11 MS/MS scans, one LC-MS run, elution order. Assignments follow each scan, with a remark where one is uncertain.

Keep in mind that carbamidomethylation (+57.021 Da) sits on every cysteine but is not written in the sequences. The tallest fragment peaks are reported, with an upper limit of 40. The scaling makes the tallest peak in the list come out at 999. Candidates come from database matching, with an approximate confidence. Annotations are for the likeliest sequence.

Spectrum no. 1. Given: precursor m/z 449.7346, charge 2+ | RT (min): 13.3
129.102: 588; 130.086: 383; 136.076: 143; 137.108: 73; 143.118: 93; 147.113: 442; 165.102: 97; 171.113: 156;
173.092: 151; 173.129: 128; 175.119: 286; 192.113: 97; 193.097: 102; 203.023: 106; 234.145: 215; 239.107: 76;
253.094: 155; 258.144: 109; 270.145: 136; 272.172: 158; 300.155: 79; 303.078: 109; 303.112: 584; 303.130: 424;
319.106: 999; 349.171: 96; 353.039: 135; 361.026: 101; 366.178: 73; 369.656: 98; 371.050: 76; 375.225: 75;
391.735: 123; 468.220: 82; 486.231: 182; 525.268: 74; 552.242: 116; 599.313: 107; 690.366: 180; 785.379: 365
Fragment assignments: y1 147.113; y2 234.145; y3 349.171; y4 486.231; y5 599.313; y7 785.379; b2 171.113; b3 300.155; y1-H2O 129.102; y1-NH3 130.086; y4-H2O 468.220; a2 143.118; IHD internal 366.178
Likeliest peptide: LGEIHDSK (prob. 99%)

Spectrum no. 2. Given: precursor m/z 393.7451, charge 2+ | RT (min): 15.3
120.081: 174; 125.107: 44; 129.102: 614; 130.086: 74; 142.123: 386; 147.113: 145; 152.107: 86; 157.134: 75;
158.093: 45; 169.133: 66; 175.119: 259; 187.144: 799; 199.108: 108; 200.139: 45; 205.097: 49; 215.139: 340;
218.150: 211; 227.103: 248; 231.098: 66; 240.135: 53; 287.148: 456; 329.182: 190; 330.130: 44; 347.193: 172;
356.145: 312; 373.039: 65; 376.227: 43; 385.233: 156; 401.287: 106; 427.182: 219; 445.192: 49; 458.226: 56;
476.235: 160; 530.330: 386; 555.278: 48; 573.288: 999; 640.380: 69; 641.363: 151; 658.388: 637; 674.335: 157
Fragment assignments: y1 147.113; y7 658.388; b2 200.139; b7 640.380; y1-H2O 129.102; y1-NH3 130.086; y7-NH3 641.363; precursor-NH3 2+ 385.233
Likeliest peptide: KAAGQALK (prob. 40%) / another sequence or form (prob. 60%)
Further peaks fit a co-eluting peptide: ITPEEAK [z=2] - b2 215.139; y2 218.150; y3 347.193; y4 476.235; y5 573.288; y6 674.335

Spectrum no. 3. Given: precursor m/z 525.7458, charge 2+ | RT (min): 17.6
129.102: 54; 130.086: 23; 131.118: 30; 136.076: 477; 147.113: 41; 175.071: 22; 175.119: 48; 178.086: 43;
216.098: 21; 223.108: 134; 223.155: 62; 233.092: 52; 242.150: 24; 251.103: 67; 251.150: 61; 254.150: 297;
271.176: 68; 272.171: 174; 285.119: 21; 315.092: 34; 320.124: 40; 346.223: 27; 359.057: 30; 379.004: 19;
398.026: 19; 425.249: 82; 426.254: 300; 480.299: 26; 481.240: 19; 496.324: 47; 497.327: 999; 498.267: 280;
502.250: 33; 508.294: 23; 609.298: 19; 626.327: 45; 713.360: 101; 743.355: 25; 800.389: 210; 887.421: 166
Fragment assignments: y1 175.119; y2 272.171; y4 498.267; y5 626.327; y6 713.360; y7 800.389; y8 887.421; b2 251.103; y4-NH3 481.240; y5-NH3 609.298; b2-H2O 233.092; b3-H2O 320.124; a2 223.108; SS internal 175.071; SQ internal 216.098; imm. Y 136.076
Likeliest peptide: YSSSQPEPR (prob. 99%)

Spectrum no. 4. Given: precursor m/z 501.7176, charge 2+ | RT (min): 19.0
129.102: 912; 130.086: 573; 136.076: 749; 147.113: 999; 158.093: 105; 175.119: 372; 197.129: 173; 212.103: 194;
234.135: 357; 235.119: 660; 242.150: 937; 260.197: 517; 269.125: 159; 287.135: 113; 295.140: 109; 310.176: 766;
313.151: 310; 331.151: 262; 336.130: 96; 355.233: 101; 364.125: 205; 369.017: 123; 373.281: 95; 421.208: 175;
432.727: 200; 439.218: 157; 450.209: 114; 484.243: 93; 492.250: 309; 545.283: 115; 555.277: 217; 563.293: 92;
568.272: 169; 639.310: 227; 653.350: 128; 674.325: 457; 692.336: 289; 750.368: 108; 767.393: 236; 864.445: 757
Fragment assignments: y1 175.119; y4 568.272; y5 639.310; b3 364.125; y1-NH3 158.093; y2-NH3 287.135; a3 336.130; imm. Y 136.076
Likeliest peptide: [Gln->pyro-Glu]-QDHATYER (prob. 90%)
Further peaks fit a co-eluting peptide: HPNTIEYK [z=2] - y1 147.113; b2 235.119; y2 310.176; y3 439.218; b4 450.209; b5 563.293; y5 653.350; b6 692.336; y6 767.393; y7 864.445

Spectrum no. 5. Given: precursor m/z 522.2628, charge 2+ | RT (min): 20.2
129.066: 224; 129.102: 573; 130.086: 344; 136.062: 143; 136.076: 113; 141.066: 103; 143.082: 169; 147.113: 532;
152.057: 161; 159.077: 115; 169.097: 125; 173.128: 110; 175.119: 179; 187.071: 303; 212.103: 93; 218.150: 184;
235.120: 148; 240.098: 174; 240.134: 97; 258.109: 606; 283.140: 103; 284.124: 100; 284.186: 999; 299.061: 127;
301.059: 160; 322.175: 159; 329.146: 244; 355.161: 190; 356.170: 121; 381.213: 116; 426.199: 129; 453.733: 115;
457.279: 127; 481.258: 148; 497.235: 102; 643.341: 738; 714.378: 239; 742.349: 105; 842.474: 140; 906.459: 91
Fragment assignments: y1 147.113; y8 906.459; y8 2+ 453.733; b2 235.120; y1-H2O 129.102; y1-NH3 130.086
Likeliest peptide: HPM[Oxidation]DLSTVK (prob. 90%)

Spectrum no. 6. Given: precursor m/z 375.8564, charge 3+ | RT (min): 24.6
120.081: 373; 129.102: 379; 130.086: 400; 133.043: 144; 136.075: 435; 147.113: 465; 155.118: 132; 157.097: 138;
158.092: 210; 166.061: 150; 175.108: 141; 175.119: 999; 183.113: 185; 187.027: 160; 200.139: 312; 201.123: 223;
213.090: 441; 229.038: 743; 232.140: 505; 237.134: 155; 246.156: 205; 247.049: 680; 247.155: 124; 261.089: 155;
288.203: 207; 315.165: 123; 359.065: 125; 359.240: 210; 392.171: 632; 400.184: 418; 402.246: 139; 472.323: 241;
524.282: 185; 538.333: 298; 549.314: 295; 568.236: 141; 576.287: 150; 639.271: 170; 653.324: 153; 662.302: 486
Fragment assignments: y1 175.119; y2 232.140; y3 392.171; y6 662.302; y7 2+ 400.184; y1-NH3 158.092; a2 200.139; imm. C(cam) 133.043
Likeliest peptide: NLVHGNVCGR (prob. 99%)

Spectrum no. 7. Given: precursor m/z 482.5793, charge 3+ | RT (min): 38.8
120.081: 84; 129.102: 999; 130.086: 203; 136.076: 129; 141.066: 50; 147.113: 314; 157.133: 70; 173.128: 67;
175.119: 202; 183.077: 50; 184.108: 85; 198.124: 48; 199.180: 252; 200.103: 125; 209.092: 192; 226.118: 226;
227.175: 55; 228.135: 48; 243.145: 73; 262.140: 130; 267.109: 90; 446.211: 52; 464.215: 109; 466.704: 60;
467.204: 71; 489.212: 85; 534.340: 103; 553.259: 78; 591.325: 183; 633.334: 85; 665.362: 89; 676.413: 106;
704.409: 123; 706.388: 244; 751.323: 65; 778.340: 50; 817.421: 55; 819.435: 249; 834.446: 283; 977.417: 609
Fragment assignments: y1 147.113; y6 751.323; y8 977.417; y8 2+ 489.212; y9 2+ 553.259; b2 227.175; y1-H2O 129.102; y1-NH3 130.086; a2 199.180
Likeliest peptide: LLNKPENCCGLK (prob. 90%)

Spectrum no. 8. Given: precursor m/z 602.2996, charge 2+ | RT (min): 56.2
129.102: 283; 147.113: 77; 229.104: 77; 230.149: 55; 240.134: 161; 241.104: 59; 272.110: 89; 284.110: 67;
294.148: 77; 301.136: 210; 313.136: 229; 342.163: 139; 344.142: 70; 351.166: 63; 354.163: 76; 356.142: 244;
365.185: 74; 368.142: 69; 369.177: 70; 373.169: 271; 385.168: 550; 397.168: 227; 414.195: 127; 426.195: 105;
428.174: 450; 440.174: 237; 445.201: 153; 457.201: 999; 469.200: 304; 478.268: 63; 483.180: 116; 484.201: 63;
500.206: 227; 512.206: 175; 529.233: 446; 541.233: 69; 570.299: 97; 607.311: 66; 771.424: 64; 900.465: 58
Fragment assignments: y1 147.113; y2 294.148; y3 365.185; y4 478.268; y5 607.311; b2 240.134; b3 369.177; b4 484.201; y1-H2O 129.102; y2-CH4SO 230.149; y7-CH4SO 771.424; y8-CH4SO 900.465; b3-H2O 351.166; precursor-CH4SO 2+ 570.299
Likeliest peptide: [Gln->pyro-Glu]-QKEDLELAM[Oxidation]K (prob. 90%)

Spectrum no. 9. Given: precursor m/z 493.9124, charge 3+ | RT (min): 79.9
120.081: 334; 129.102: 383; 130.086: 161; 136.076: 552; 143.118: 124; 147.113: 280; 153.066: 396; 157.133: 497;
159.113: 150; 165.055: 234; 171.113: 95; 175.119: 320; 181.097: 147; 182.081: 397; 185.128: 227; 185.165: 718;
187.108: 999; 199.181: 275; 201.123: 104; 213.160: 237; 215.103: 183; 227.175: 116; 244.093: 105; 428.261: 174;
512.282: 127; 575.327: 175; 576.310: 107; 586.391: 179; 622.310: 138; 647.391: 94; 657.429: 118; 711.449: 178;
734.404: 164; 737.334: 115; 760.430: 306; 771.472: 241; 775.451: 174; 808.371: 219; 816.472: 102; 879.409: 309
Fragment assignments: y1 175.119; y4 622.310; y5 737.334; y6 808.371; y7 879.409; b2 185.128; a2 157.133; imm. F 120.081; imm. Y 136.076
Likeliest peptide: ALETSVAADFYHR (prob. 99%)

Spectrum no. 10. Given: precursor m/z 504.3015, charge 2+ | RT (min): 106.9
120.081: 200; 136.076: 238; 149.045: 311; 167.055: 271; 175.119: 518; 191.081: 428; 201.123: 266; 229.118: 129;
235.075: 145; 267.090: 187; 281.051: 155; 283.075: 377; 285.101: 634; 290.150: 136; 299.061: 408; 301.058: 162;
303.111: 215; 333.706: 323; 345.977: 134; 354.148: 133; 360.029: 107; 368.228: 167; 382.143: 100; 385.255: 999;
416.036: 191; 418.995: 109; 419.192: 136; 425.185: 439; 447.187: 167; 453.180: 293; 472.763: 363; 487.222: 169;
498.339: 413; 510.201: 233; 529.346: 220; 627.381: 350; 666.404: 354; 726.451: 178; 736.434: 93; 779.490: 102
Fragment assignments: y1 175.119; y4 529.346; y5 666.404; y5 2+ 333.706; y6 779.490; b2 229.118; a2 201.123
Likeliest peptide: DLIHQLLR (prob. 95%)

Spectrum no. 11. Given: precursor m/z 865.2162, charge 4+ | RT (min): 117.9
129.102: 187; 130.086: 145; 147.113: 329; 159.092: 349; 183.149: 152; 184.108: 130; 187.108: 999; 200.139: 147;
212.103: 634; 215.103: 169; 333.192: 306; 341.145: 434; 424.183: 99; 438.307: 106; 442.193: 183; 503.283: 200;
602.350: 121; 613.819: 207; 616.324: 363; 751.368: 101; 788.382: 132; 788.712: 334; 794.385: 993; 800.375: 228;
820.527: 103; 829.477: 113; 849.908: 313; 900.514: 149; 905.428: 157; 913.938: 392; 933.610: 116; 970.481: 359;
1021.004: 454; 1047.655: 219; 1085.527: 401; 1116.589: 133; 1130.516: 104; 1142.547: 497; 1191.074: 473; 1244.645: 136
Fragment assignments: y1 147.113; y4 503.283; y5 602.350; y7 829.477; y8 900.514; y10 1116.589; y12 1244.645; b4 438.307; b8 820.527; b9 933.610; b10 1047.655; y1-H2O 129.102; y1-NH3 130.086; y12-H2O 2+ 613.819
Likeliest peptide: KPVLPALTINPTIAEGPSPTSEGASEANLVDLQK (prob. 90%)

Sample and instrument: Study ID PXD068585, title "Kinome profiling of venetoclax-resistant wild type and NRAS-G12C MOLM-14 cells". Origin (species): Homo sapiens. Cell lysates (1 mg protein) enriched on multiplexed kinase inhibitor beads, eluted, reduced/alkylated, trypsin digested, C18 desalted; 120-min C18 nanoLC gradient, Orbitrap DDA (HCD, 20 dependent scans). Experimental condition: strain: MOLM-14; material: cells; genotype: NRAS G12C; extract: multiplexed kinase inhibitor bead enrichment. Protease for the digest: trypsin. Instrument: Q Exactive HF; fragmentation: HCD.